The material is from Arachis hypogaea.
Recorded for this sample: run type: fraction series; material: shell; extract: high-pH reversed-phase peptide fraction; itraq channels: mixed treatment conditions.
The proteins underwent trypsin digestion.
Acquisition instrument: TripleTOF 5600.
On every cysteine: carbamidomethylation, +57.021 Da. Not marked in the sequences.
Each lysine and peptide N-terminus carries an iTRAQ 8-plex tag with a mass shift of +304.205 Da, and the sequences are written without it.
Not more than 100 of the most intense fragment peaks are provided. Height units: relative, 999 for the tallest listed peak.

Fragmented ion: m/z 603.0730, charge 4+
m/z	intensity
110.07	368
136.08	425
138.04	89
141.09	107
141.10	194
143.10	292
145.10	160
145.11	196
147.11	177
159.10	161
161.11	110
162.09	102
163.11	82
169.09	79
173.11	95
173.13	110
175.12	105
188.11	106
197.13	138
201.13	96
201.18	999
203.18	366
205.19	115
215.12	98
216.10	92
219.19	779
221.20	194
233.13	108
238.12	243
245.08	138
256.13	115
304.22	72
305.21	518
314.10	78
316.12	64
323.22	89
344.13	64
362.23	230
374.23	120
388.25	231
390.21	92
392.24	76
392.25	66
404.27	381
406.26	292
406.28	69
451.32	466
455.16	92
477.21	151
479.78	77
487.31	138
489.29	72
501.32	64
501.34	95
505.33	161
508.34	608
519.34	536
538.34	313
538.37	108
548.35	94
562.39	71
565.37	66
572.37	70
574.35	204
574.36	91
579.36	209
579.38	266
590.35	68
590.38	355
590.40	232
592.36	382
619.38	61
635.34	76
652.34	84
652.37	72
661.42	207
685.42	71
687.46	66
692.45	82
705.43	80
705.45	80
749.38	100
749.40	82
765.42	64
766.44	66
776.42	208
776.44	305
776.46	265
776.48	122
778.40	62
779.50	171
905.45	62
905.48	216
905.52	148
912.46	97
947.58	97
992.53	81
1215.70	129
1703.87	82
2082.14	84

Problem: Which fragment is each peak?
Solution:
whole tag	305.21
b1	406.26
y1	451.32
y2	508.34
b2	519.34
a3	562.39
b3-H2O	572.37
y3	579.38
b3	590.38
b4	661.42
y4	692.45
b5	776.44
y5	779.50
b6	905.48
y7	947.58
b7	992.53

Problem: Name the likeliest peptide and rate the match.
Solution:
1. TLAADESQGNGNPASLAGK (99%)

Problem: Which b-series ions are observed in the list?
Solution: b1, b2, b3, b4, b5, b6 and b7.

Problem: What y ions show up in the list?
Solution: y1, y2, y3, y4, y5 and y7.

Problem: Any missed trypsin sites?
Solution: Missed sites: 0.

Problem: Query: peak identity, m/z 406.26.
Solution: It is b1 at m/z 406.26: the first residue (T), charge 1+.